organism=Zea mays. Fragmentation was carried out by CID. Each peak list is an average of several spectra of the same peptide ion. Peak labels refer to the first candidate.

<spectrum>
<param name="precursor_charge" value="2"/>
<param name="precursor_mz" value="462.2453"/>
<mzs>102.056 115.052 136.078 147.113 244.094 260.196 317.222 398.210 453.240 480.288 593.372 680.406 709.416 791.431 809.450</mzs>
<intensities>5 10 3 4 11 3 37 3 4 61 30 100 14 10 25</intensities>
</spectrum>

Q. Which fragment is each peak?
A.
* 680.41 = y6+
* 480.29 = y4+
* 317.22 = y3+
* 593.37 = y5+
* 809.45 = y7+
* 244.09 = b3+
* 115.05 = b2+
* 791.43 = y7-H2O+
* 102.06 = imm. E
* 147.11 = y1+
* 453.24 = precursor-H2O++
* 136.08 = imm. Y

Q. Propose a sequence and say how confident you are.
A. GGESIYGLK (0.99)

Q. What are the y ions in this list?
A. y1, y3, y4, y5, y6 and y7.